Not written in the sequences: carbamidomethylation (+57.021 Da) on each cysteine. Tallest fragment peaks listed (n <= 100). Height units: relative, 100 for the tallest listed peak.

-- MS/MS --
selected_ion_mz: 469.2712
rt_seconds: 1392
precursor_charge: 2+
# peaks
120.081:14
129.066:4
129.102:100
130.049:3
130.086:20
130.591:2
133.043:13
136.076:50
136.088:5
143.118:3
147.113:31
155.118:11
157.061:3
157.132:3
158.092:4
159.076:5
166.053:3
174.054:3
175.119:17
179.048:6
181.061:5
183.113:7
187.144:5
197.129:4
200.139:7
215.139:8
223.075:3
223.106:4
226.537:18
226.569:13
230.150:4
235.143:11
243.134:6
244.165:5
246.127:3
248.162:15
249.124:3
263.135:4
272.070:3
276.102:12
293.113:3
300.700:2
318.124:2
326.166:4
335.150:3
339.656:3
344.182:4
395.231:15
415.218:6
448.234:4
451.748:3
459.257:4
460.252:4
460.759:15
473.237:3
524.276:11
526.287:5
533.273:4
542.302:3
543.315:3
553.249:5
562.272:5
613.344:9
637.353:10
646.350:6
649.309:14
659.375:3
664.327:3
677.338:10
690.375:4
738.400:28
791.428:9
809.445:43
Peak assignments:
147.11 → y1
248.16 → y2
395.23 → y3
524.28 → y4
637.35 → y5
738.40 → y6
809.45 → y7
200.14 → b2
543.32 → b5
690.38 → b6
791.43 → b7
129.10 → y1-H2O
130.09 → y1-NH3
230.15 → y2-H2O
183.11 → b2-NH3
526.29 → b5-NH3
460.76 → p-NH3²⁺
344.18 → internal TLE
415.22 → internal ATLE
120.08 → imm(F)
Putative peptide: KATLEFTK [very strong]
Modified residues: none
Molecular formula: C43H72N10O13
Error: -0.2 ppm
Share of listed intensity explained: 51%
Cleavages seen: 7 of 7
Precursor neutral mass: 936.528 Da
Order not shown by the fragments: none

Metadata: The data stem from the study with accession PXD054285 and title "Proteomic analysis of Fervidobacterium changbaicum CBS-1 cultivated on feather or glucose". Sample origin: Fervidobacterium changbaicum. Sample details: strain: CBS-1; genome: CP026721. Proteins were cut into peptides with trypsin. Analysis was carried out on Orbitrap Exploris 480.